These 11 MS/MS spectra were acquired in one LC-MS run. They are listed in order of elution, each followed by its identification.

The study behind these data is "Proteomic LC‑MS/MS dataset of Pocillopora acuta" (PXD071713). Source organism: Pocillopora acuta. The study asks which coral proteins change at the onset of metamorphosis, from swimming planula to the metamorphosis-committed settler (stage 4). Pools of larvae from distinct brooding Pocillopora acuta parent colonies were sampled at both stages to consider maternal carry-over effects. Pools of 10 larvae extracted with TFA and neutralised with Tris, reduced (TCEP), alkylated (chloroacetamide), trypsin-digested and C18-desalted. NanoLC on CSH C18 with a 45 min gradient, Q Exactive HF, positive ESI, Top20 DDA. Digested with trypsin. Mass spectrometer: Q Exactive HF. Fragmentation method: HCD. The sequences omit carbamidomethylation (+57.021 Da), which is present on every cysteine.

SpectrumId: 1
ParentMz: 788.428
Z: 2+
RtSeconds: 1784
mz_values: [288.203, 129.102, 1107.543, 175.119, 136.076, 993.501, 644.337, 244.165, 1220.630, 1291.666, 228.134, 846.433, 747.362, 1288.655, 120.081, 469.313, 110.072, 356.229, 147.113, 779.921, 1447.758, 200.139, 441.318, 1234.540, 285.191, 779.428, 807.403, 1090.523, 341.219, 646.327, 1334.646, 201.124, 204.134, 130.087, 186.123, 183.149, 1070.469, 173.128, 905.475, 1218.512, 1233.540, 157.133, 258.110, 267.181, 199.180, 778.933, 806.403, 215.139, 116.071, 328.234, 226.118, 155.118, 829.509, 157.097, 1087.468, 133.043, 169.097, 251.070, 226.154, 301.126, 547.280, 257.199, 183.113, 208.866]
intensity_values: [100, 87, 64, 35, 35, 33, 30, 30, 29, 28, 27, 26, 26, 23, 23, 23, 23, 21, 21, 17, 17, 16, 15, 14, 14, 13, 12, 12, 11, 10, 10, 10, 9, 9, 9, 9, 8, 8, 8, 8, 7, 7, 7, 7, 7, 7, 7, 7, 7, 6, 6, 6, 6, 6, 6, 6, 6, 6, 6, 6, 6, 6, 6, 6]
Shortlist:
* KGVAINFVTNEDIR	confident
Fragment ions: 120.081 [imm. F] | 129.102 [GV-CO internal] | 157.097 [GV internal] | 169.097 [b2-NH3] | 173.128 [VT-CO internal] | 175.119 [y1] | 183.113 [VT-H2O internal] | 186.123 [b2] | 200.139 [IN-CO internal] | 201.124 [VT internal] | 228.134 [IN internal] | 257.199 [a3] | 267.181 [b3-H2O] | 285.191 [b3] | 288.203 [y2] | 328.234 [a4] | 341.219 [GVAI internal] | 356.229 [b4] | 441.318 [a5] | 469.313 [b5] | 747.362 [y6] | 779.428 [precursor-H2O²⁺] | 779.921 [precursor-NH3²⁺] | 846.433 [y7] | 993.501 [y8] | 1090.523 [y9-NH3] | 1107.543 [y9] | 1220.630 [y10] | 1288.655 [b12] | 1291.666 [y11] | 1447.758 [y13]

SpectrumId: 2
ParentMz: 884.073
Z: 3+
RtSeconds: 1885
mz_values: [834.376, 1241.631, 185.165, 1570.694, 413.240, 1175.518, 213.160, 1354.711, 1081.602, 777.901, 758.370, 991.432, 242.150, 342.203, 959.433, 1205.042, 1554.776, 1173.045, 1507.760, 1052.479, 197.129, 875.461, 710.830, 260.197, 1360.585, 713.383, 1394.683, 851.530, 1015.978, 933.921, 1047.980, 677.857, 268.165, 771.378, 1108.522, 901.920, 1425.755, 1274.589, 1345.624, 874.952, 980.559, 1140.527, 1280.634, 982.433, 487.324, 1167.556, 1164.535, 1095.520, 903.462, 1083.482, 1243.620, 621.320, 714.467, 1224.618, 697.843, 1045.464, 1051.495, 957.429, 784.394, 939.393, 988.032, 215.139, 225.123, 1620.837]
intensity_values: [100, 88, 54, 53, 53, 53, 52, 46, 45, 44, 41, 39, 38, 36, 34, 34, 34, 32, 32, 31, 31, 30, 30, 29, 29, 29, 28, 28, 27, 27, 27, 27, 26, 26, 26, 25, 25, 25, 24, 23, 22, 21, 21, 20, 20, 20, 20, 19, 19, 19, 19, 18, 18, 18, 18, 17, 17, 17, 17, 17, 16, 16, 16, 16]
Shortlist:
* LQENAIDAM[Oxidation]LDLCEDEDNTIRR	fairly confident
Fragment ions: 225.123 [b2-NH3] | 242.150 [b2] | 710.830 [y11²⁺] | 784.394 [b7] | 901.920 [y15-CH4SO²⁺] | 903.462 [y7] | 933.921 [y15²⁺] | 959.433 [y16-CH4SO²⁺] | 982.433 [y16-H2O²⁺] | 991.432 [y16²⁺] | 1015.978 [y17-CH4SO²⁺] | 1047.980 [y17²⁺] | 1051.495 [y18-CH4SO²⁺] | 1083.482 [y18²⁺] | 1108.522 [y19-CH4SO²⁺] | 1140.527 [y19²⁺] | 1173.045 [y20-CH4SO²⁺] | 1205.042 [y20²⁺]

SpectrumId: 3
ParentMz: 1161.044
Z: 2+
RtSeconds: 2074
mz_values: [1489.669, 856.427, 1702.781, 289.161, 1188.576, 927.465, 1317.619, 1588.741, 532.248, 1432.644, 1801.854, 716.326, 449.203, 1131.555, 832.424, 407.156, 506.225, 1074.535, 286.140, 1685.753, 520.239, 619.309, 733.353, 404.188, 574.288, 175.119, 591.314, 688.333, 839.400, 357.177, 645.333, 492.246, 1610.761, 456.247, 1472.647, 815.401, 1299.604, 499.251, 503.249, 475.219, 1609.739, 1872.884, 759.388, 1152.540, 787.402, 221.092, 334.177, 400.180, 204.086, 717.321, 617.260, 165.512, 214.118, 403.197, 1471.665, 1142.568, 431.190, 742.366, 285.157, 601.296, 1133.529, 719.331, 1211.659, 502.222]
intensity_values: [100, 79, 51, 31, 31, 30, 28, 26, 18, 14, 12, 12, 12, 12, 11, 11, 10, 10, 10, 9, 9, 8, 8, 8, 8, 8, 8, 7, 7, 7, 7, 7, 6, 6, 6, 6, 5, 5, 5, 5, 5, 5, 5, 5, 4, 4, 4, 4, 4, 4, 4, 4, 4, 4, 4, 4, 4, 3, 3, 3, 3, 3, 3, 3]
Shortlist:
* YGIDAVNVGDEGGFAPNIQDNR	confident
Fragment ions: 175.119 [y1] | 214.118 [VN internal] | 221.092 [b2] | 285.157 [AVN internal] | 286.140 [GID internal] | 289.161 [y2] | 334.177 [b3] | 357.177 [IQD internal] | 400.180 [DAVN internal] | 404.188 [y3] | 431.190 [b4-H2O] | 449.203 [b4] | 492.246 [a5] | 520.239 [b5] | 532.248 [y4] | 591.314 [a6] | 601.296 [b6-H2O] | 619.309 [b6] | 645.333 [y5] | 716.326 [b7-NH3] | 733.353 [b7] | 815.401 [b8-NH3] | 832.424 [b8] | 839.400 [y7-NH3] | 856.427 [y7] | 927.465 [y8] | 1074.535 [y9] | 1131.555 [y10] | 1152.540 [precursor-NH3²⁺] | 1188.576 [y11] | 1299.604 [y12-H2O] | 1317.619 [y12] | 1432.644 [y13] | 1471.665 [y14-H2O] | 1472.647 [y14-NH3] | 1489.669 [y14] | 1588.741 [y15] | 1685.753 [y16-NH3] | 1702.781 [y16] | 1801.854 [y17] | 1872.884 [y18]

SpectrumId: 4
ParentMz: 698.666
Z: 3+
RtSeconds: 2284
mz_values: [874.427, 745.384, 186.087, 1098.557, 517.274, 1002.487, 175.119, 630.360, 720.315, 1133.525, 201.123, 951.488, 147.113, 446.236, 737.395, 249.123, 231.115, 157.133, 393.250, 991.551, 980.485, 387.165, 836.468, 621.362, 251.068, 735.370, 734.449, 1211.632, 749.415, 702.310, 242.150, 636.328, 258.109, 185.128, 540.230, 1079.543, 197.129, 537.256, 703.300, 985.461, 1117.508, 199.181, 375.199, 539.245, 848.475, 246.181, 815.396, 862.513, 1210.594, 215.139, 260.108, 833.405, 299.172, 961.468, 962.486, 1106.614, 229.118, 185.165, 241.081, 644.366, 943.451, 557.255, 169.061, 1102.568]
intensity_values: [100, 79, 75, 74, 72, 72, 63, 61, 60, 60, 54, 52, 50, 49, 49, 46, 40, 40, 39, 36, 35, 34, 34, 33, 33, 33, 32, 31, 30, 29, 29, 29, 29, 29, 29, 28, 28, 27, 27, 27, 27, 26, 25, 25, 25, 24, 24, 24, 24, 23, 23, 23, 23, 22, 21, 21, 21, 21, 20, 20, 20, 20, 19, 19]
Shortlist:
* QLEADYLQMQEDLAAAER	confident
Fragment ions: 175.119 [y1] | 242.150 [b2] | 375.199 [y3] | 446.236 [y4] | 517.274 [y5] | 539.245 [b5-H2O] | 540.230 [b5-NH3] | 557.255 [b5] | 630.360 [y6] | 702.310 [b6-H2O] | 703.300 [b6-NH3] | 720.315 [b6] | 745.384 [y7] | 815.396 [b7-H2O] | 833.405 [b7] | 874.427 [y8] | 943.451 [b8-H2O] | 961.468 [b8] | 985.461 [y9-NH3] | 1002.487 [y9] | 1133.525 [y10]

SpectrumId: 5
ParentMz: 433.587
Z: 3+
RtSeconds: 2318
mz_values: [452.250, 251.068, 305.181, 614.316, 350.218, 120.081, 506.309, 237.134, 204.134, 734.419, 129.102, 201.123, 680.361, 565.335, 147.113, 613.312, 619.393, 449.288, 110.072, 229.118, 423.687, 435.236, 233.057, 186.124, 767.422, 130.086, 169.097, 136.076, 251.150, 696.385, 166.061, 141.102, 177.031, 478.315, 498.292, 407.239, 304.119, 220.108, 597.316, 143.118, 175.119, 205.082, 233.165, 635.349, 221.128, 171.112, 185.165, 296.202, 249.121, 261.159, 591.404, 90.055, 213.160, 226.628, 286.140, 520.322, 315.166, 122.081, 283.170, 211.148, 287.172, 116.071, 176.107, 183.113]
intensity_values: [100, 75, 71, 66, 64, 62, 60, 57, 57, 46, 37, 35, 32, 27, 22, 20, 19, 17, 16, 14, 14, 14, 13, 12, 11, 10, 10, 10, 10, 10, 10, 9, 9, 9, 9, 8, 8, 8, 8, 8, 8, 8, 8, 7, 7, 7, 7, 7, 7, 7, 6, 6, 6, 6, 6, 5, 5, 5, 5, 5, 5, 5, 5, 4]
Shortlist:
* VHLVGLDIFTGK	confident
Fragment ions: 110.072 [imm. H] | 120.081 [imm. F] | 129.102 [y1-H2O] | 130.086 [y1-NH3] | 143.118 [GL-CO internal] | 147.113 [y1] | 171.112 [GL internal] | 185.165 [LV-CO internal] | 186.124 [y2-H2O] | 201.123 [LD-CO internal] | 204.134 [y2] | 213.160 [LV internal] | 221.128 [FT-CO internal] | 226.628 [y4²⁺] | 229.118 [LD internal] | 233.165 [IF-CO internal] | 237.134 [b2] | 249.121 [FT internal] | 251.150 [HL internal] | 261.159 [IF internal] | 283.170 [y5²⁺] | 286.140 [GLD internal] | 287.172 [y3-H2O] | 305.181 [y3] | 350.218 [b3] | 407.239 [HLVG internal] | 449.288 [b4] | 452.250 [y4] | 478.315 [a5] | 506.309 [b5] | 565.335 [y5] | 619.393 [b6] | 680.361 [y6] | 734.419 [b7]

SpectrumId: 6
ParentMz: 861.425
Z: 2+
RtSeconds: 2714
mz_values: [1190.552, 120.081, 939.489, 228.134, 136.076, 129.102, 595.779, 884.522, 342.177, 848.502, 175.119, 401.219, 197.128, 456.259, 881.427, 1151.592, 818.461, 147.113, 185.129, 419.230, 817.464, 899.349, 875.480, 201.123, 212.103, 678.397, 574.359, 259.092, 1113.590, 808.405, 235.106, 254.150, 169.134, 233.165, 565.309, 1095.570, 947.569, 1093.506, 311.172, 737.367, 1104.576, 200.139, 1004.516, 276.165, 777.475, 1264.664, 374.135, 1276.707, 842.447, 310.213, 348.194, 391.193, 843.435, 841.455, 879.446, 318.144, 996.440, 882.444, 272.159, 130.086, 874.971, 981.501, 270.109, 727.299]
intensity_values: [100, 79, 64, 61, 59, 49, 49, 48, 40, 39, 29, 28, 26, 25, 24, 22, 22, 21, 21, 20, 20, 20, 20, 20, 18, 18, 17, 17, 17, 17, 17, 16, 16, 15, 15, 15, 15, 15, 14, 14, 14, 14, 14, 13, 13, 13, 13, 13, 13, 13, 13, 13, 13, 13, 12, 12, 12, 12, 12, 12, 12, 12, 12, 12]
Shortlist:
* AISFIPPDGEFELMR	fairly confident
Fragment ions: 120.081 [imm. F] | 175.119 [y1] | 185.129 [b2] | 254.150 [b3-H2O] | 270.109 [PDG internal] | 272.159 [b3] | 348.194 [ISF internal] | 401.219 [b4-H2O] | 419.230 [b4] | 595.779 [y10²⁺] | 841.455 [b8] | 881.427 [y7] | 996.440 [y8] | 1093.506 [y9] | 1190.552 [y10]

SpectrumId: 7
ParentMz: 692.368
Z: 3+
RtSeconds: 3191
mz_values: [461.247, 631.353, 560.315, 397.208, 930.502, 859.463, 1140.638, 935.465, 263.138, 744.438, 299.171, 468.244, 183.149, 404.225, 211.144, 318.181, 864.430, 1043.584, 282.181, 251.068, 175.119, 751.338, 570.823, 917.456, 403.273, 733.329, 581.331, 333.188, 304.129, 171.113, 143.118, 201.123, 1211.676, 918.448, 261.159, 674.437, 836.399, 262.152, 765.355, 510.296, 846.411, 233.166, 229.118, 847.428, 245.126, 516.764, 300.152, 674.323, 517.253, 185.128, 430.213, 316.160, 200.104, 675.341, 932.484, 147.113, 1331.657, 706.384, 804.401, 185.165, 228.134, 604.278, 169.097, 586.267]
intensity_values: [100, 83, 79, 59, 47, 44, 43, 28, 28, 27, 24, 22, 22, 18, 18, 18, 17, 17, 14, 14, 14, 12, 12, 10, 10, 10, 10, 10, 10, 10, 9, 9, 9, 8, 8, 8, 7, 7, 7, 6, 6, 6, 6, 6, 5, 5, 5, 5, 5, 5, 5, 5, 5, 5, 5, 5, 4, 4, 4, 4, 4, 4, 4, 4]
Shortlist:
* VAQMSSFIAPLADLAVGAASR	confident
Fragment ions: 143.118 [a2] | 169.097 [AP internal] | 171.113 [b2] | 175.119 [y1] | 183.149 [PL-CO internal] | 185.128 [IA internal] | 200.104 [AQ internal] | 201.123 [DL-CO internal] | 211.144 [PL internal] | 228.134 [AVG internal] | 229.118 [DL internal] | 233.166 [FI-CO internal] | 245.126 [y2-NH3] | 261.159 [FI internal] | 262.152 [y2] | 282.181 [IAP internal] | 299.171 [b3] | 316.160 [y3-NH3] | 333.188 [y3] | 397.208 [PLAD internal] | 404.225 [y4] | 430.213 [b4] | 461.247 [y5] | 510.296 [PLADL internal] | 560.315 [y6] | 570.823 [y12²⁺] | 581.331 [PLADLA internal] | 586.267 [b6-H2O] | 604.278 [b6] | 631.353 [y7] | 733.329 [b7-H2O] | 744.438 [y8] | 751.338 [b7] | 846.411 [b8-H2O] | 859.463 [y9] | 864.430 [b8] | 917.456 [b9-H2O] | 918.448 [b9-NH3] | 930.502 [y10] | 935.465 [b9] | 1043.584 [y11] | 1140.638 [y12] | 1211.676 [y13] | 1331.657 [b13]

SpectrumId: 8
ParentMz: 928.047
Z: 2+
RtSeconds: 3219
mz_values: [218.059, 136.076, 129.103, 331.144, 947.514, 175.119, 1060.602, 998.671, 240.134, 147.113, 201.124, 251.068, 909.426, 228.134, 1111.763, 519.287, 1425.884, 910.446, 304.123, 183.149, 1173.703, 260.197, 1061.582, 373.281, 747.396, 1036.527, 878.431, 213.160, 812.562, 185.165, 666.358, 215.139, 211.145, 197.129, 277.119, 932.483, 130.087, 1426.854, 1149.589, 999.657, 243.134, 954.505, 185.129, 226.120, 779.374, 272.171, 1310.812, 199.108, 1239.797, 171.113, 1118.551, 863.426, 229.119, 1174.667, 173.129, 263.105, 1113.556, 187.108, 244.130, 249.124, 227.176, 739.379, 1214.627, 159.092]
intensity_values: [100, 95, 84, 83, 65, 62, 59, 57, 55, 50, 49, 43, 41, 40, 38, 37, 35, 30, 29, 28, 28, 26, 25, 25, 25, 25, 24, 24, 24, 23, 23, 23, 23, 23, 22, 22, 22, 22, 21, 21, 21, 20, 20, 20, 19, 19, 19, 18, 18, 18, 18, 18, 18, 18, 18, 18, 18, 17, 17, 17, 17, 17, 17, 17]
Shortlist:
* GCIVDAQLSVLNLVIIK	fairly confident
Fragment ions: 129.103 [y1-H2O] | 130.087 [y1-NH3] | 147.113 [y1] | 218.059 [b2] | 260.197 [y2] | 331.144 [b3] | 373.281 [y3] | 812.562 [y7] | 998.671 [y9] | 1239.797 [y11]

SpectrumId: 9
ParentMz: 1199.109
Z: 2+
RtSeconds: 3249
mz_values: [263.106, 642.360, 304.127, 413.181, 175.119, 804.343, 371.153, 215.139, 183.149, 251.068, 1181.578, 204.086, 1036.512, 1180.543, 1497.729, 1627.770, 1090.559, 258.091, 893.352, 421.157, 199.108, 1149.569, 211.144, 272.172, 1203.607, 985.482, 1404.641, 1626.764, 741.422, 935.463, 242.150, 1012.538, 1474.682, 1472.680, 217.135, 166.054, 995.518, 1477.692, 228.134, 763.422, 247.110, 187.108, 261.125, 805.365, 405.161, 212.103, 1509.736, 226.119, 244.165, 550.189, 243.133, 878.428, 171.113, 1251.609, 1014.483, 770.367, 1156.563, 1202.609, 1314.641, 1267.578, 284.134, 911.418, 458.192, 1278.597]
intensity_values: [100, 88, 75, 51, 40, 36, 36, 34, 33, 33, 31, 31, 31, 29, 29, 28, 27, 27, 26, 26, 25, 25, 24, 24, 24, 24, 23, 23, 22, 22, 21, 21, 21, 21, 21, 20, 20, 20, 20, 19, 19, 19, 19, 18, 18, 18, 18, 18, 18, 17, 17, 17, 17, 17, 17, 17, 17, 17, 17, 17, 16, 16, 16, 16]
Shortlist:
* TLESINLESNFLTGDGIMAIMK	fairly confident
Fragment ions: 215.139 [b2] | 261.125 [y2-NH3] | 763.422 [y7] | 805.365 [y15-NH3²⁺] | 878.428 [y8] | 935.463 [y9] | 1036.512 [y10] | 1497.729 [y14] | 1626.764 [y15] | 1627.770 [y15 iso1]

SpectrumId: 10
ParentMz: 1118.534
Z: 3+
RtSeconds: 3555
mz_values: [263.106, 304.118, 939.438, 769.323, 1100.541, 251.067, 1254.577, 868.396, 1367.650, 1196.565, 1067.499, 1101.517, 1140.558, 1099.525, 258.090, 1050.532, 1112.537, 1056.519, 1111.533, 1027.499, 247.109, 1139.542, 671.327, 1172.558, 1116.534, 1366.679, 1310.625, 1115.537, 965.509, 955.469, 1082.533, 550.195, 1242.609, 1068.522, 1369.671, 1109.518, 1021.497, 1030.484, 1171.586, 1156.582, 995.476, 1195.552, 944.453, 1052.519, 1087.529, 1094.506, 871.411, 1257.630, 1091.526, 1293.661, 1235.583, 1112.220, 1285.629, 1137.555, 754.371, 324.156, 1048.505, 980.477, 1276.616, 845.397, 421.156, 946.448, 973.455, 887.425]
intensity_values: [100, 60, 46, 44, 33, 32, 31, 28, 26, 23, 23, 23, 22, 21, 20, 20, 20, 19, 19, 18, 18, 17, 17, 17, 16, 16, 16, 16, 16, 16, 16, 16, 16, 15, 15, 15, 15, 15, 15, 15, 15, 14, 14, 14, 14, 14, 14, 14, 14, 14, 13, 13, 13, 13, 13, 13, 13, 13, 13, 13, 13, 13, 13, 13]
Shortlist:
* EKMDLIDLEDEQIDAEVLDSLAVSMDNFR	fairly confident
Fragment ions: 769.323 [y6] | 845.397 [b7] | 868.396 [y7] | 871.411 [b15-NH3²⁺] | 939.438 [y8] | 1052.519 [y9] | 1067.499 [y19-H2O²⁺] | 1087.529 [b9] | 1099.525 [b19-NH3²⁺] | 1112.537 [precursor-H2O³⁺] | 1139.542 [y10] | 1254.577 [y11] | 1367.650 [y12]

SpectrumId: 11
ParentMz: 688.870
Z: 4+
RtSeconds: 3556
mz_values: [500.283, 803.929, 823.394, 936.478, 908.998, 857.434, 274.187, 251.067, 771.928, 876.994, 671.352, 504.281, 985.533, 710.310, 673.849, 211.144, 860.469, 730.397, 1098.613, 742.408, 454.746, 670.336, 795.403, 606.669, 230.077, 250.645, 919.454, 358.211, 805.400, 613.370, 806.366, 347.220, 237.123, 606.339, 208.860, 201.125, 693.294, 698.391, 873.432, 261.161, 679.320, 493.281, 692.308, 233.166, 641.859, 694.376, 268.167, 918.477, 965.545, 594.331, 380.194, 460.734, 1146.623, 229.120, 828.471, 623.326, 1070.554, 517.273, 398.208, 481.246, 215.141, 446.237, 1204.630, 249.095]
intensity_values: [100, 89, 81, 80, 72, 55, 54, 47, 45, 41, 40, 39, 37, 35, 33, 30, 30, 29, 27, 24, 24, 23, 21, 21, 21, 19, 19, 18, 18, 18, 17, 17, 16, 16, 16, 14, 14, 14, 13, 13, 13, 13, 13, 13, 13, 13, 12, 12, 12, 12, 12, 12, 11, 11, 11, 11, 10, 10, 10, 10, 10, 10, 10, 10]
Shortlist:
* DNTIEHLLPLFLTM[Oxidation]LKDEIPEVR	confident
Fragment ions: 201.125 [EV-CO internal] | 211.144 [LP internal] | 229.120 [EV internal] | 230.077 [b2] | 233.166 [LF-CO internal] | 250.645 [y4²⁺] | 261.161 [LF internal] | 274.187 [y2] | 358.211 [PLF internal] | 380.194 [IEH internal] | 493.281 [IEHL internal] | 500.283 [y4] | 517.273 [b9²⁺] | 606.339 [y15³⁺] | 606.669 [y15³⁺ iso1] | 613.370 [y5] | 623.326 [y10²⁺] | 673.849 [y11²⁺] | 692.308 [b6-H2O] | 710.310 [b6] | 730.397 [y12²⁺] | 742.408 [y6] | 771.928 [y13-CH4SO²⁺] | 795.403 [a7] | 803.929 [y13²⁺] | 806.366 [b7-NH3] | 823.394 [b7] | 828.471 [y14-CH4SO²⁺] | 857.434 [y7] | 860.469 [y14²⁺] | 876.994 [y15-CH4SO²⁺] | 908.998 [y15²⁺] | 918.477 [b8-H2O] | 919.454 [b8-NH3] | 936.478 [b8] | 965.545 [y16²⁺] | 985.533 [y8] | 1070.554 [b18²⁺] | 1098.613 [y9] | 1146.623 [b10]